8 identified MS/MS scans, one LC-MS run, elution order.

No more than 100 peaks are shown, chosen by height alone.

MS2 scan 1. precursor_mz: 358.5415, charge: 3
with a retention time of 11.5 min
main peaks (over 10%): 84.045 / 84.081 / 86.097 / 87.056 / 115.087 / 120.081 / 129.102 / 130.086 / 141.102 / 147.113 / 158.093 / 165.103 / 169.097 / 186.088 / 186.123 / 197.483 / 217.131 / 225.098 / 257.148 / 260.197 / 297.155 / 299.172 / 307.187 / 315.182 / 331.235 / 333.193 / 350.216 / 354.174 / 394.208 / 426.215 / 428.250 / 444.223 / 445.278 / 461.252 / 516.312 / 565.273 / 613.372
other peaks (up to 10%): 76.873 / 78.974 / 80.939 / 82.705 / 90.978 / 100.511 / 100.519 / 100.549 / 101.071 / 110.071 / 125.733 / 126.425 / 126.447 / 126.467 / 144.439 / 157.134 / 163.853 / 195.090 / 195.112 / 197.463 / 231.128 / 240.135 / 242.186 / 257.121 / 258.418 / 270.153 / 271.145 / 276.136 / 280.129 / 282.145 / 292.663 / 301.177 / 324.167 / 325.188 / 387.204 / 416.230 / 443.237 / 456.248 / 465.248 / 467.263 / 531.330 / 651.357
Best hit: GKFQPANALK
Certainty: 0.99
Residues the ladder does not order: G1-K2
Assigned peaks: imm. Q-NH3 = 84.05; imm. K-NH3 = 84.08; imm. L/I = 86.10; imm. N = 87.06; imm. Q = 101.07; imm. F = 120.08; y1-H2O = 129.10; y1-NH3 = 130.09; y1 = 147.11; b3-H2O++ = 158.09; b2-NH3 = 169.10; int(AN) = 186.09; b2 = 186.12; b4++ = 231.13; y2-H2O = 242.19; y2 = 260.20; b5-NH3++ = 271.15; int(FQ) = 276.14; int(QPA) = 297.16; int(NAL) = 299.17; y6++ = 307.19; b3-H2O = 315.18; y3 = 331.24; b3 = 333.19; y4-NH3 = 428.25; b4-H2O = 443.24; b4-NH3 = 444.22; y4 = 445.28; b4 = 461.25; int(PANAL) = 467.26; y5 = 516.31; y6 = 613.37

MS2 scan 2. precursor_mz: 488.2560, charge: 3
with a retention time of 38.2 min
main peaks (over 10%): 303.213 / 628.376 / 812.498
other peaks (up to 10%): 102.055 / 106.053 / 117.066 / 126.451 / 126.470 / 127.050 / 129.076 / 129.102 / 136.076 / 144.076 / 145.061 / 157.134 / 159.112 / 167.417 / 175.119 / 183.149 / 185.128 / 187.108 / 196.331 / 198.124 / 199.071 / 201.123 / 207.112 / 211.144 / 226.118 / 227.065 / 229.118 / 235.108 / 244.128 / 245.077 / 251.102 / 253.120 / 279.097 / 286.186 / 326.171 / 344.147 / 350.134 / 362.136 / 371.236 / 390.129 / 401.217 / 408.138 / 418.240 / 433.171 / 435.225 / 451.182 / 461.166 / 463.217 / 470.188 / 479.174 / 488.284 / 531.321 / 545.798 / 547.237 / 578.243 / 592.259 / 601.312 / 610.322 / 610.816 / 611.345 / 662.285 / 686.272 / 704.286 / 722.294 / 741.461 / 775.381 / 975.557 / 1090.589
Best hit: GSVEDYAIPIDKR
Certainty: 0.99
Residues the ladder does not order: G1-S2
Assigned peaks: imm. E = 102.06; a2 = 117.07; b2-H2O = 127.05; imm. Y = 136.08; b2 = 145.06; int(AI-CO) = 157.13; int(SV-CO) = 159.11; y1 = 175.12; int(IP-CO) = 183.15; int(AI) = 185.13; int(SV) = 187.11; int(VE-CO) = 201.12; int(YA-CO) = 207.11; int(IP) = 211.14; b3-H2O = 226.12; int(ED-H2O) = 227.07; int(VE) = 229.12; int(YA) = 235.11; b3 = 244.13; int(ED) = 245.08; int(DY-CO) = 251.10; int(DY) = 279.10; y2-NH3 = 286.19; y2 = 303.21; int(PID) = 326.17; int(VED) = 344.15; int(DYA) = 350.13; y6++ = 371.24; int(EDY-H2O) = 390.13; y3-NH3 = 401.22; int(EDY) = 408.14; y3 = 418.24; int(DYAI) = 463.22; b5-H2O = 470.19; int(EDYA) = 479.17; y4 = 531.32; y9++ = 545.80; y10-H2O++ = 601.31; y10++ = 610.32; y5-NH3 = 611.35; y5 = 628.38; b7-H2O = 704.29; b7 = 722.29; y6 = 741.46; y7 = 812.50; y8 = 975.56; y9 = 1090.59

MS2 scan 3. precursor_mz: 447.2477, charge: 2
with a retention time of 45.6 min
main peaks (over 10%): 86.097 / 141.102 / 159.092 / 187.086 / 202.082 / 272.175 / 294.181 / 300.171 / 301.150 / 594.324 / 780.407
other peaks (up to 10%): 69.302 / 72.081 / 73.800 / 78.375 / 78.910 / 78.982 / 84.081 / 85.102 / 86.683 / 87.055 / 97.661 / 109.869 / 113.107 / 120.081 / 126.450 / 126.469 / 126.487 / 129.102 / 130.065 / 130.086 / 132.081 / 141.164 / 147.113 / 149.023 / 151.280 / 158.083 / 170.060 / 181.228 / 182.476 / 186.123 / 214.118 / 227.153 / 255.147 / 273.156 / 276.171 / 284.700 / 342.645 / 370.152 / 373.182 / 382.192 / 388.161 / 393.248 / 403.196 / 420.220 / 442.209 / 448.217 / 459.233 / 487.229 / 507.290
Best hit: LWSNVFK
Certainty: 0.99
Residues the ladder does not order: none
Assigned peaks: imm. V = 72.08; imm. K-NH3 = 84.08; imm. L/I = 86.10; imm. N = 87.06; imm. F = 120.08; y1-H2O = 129.10; y1-NH3 = 130.09; y1 = 147.11; imm. W = 159.09; int(NV-CO) = 186.12; int(SN) = 202.08; int(NV) = 214.12; a2 = 272.18; y2-H2O = 276.17; y2 = 294.18; b2 = 300.17; int(SNV) = 301.15; int(WSN-H2O) = 370.15; y6-NH3++ = 382.19; int(WSN) = 388.16; y3 = 393.25; int(SNVF) = 448.22; int(WSNV) = 487.23; y4 = 507.29; y5 = 594.32; y6 = 780.41

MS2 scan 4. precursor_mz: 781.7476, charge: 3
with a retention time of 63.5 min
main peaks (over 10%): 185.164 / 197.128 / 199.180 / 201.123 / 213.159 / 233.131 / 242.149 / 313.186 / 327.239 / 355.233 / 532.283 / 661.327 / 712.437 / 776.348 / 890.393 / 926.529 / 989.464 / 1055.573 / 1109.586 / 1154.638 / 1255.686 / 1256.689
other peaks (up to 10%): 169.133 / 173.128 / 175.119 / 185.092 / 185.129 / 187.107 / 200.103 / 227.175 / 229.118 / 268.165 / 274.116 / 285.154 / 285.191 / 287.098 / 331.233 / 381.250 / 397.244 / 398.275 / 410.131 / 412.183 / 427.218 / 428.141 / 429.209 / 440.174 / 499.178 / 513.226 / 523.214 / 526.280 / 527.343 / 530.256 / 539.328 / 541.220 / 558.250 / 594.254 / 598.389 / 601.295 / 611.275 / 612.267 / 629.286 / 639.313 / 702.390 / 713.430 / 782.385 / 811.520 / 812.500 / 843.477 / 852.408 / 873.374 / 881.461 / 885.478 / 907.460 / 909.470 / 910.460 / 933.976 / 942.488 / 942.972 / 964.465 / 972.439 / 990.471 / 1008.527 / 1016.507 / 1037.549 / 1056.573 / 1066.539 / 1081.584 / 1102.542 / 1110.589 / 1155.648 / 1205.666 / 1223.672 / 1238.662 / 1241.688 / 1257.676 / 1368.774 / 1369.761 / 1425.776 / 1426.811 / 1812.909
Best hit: VLVEELKLDTTIVNDEGQTAR
Certainty: 0.90
Residues the ladder does not order: V1-L2, E4-T11, G17-A20
Assigned peaks: y1 = 175.12; a2 = 185.16; b2 = 213.16; b7-H2O++ = 397.24; y5 = 532.28; y6 = 661.33; y7 = 776.35; y8-NH3 = 873.37; y8 = 890.39; y17-H2O++ = 942.97; y9-NH3 = 972.44; y9 = 989.46; y9 isotope = 990.47; y18++ = 1016.51; y10 = 1102.54; b11-H2O = 1223.67; b11 = 1241.69

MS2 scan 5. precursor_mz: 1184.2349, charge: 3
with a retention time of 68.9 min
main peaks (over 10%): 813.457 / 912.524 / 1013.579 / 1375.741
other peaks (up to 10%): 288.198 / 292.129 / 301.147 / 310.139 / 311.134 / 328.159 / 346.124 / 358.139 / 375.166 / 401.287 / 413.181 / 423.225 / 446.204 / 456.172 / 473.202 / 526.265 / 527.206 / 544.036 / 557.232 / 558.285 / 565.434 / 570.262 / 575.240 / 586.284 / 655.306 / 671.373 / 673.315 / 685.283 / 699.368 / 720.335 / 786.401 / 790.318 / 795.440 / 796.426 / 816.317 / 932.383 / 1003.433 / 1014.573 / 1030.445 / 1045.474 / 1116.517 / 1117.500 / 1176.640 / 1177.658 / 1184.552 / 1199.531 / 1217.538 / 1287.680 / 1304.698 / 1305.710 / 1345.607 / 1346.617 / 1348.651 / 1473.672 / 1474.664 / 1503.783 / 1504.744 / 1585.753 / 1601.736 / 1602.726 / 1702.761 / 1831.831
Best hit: LPPDYLSSGDATQQQTEDTQAQYTVPSNNILR
Certainty: 0.90
Residues the ladder does not order: L1-D4, S8-D10, T12-Q13, D18-T19, P26-N29, L31-R32
Assigned peaks: y2 = 288.20; int(QY) = 292.13; int(ATQ) = 301.15; int(PPD) = 310.14; int(QAQ) = 328.16; int(TED) = 346.12; y3 = 401.29; b4 = 423.23; int(PPDY) = 473.20; int(PSNNI) = 526.27; b5 = 586.28; a6 = 671.37; int(PPDYLS) = 673.32; b6 = 699.37; b7 = 786.40; y7-H2O = 795.44; y7-NH3 = 796.43; y7 = 813.46; y8 = 912.52; y9 = 1013.58; b10 = 1045.47; b11 = 1116.52; y10 = 1176.64; b12-H2O = 1199.53; y11-NH3 = 1287.68; y11 = 1304.70; y11 isotope = 1305.71; b13 = 1345.61; b13 isotope = 1346.62; y12 = 1375.74; b14 = 1473.67; b14 isotope = 1474.66; y13 = 1503.78; b15 = 1601.74; b15 isotope = 1602.73; b16 = 1702.76; b17 = 1831.83

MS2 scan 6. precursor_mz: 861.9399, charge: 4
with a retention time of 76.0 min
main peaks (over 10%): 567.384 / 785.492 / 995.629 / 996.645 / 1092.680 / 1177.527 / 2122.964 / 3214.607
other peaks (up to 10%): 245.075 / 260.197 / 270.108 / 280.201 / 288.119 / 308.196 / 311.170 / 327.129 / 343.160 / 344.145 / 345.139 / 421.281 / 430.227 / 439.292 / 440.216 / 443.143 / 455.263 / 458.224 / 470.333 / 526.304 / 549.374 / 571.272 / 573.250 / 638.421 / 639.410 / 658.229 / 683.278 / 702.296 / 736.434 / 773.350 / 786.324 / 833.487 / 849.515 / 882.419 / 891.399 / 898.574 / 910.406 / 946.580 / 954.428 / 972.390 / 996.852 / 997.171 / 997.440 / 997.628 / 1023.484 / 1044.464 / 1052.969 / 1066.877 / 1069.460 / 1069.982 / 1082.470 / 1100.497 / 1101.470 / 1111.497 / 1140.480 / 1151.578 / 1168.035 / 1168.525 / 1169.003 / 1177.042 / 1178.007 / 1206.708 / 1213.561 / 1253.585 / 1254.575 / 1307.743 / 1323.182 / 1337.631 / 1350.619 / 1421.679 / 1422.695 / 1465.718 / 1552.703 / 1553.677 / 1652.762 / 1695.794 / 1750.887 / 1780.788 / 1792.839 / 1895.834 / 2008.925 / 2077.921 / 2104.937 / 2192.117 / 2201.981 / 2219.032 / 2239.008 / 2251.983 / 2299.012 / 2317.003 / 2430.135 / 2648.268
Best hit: TEGGIDEVMAHIKGEKPDDDTNPPIFAPPILK
Certainty: 0.98
Residues the ladder does not order: T1-E2, V8-H11, K13-T21, P29-I30, L31-K32
Assigned peaks: int(DE) = 245.08; y2 = 260.20; b3-H2O = 270.11; b3 = 288.12; int(PPI) = 308.20; b4-H2O = 327.13; int(GGID) = 343.16; int(DEV) = 344.15; b4 = 345.14; int(PPIL) = 421.28; a5 = 430.23; b5-H2O = 440.22; int(PDDD) = 443.14; int(PPIF) = 455.26; b5 = 458.22; y4 = 470.33; int(PPIFA) = 526.30; y5 = 567.38; b6 = 573.25; y6 = 638.42; int(PDDDTN) = 658.23; b7 = 702.30; y7 = 785.49; y8 = 898.57; y9 = 995.63; y10 = 1092.68; b21-NH3++ = 1111.50; b11 = 1140.48; b22-H2O++ = 1168.04; b22++ = 1177.04; y11 = 1206.71; b12 = 1253.59; b14-NH3 = 1421.68; b14-NH3 isotope = 1422.70; b21 = 2239.01; y30 = 3214.61

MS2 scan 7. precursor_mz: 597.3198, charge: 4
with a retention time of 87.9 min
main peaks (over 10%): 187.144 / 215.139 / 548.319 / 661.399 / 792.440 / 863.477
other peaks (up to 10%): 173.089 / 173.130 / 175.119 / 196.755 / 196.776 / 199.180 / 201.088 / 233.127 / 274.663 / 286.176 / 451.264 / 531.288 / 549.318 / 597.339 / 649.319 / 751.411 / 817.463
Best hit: TLAEASFSHPQQLIAMLPYLR
Certainty: 0.90
Residues the ladder does not order: T1-L2, E4-Q12, Y19-L20
Assigned peaks: y1 = 175.12; a2 = 187.14; int(AE) = 201.09; b2 = 215.14; y4++ = 274.66; b3 = 286.18; y3 = 451.26; y4-NH3 = 531.29; y4 = 548.32; y4 isotope = 549.32; b12++ = 649.32; y5 = 661.40; y6 = 792.44; y7 = 863.48

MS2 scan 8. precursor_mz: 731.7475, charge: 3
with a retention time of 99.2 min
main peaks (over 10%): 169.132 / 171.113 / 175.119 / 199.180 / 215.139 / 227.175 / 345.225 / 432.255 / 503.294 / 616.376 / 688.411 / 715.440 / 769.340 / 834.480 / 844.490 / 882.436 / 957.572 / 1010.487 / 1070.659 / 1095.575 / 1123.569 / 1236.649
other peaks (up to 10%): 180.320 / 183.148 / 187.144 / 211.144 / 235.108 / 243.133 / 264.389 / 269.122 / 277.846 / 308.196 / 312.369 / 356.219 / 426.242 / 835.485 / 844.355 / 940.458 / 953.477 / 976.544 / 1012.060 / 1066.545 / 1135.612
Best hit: AVAPEGREEAILLEVLASAVR
Certainty: 0.99
Residues the ladder does not order: A1-V2, P4-A10, A19-V20
Assigned peaks: b2 = 171.11; y1 = 175.12; int(IL-CO) = 199.18; int(LE-CO) = 215.14; int(IL) = 227.18; int(LE) = 243.13; y3 = 345.23; int(LLE) = 356.22; y4 = 432.26; y5 = 503.29; y6 = 616.38; y7 = 715.44; y8 = 844.49; y9 = 957.57; y18++ = 976.54; b10 = 1010.49; y19++ = 1012.06; y10 = 1070.66; a11 = 1095.58; b11 = 1123.57; b12 = 1236.65

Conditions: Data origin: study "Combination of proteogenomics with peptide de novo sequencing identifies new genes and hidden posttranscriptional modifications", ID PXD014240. Sample from Sordaria macrospora. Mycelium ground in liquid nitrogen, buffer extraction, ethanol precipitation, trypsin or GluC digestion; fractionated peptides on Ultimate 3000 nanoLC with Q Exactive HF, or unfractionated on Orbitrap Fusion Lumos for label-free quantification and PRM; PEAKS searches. Conditions of this sample: strain: R19027 (wild type); genotype: wild type; genome: PRJNA391581; material: mycelium; time: 7 days; medium: BMM liquid medium; method: trypsin digestion, pH 8. The digest was prepared with trypsin.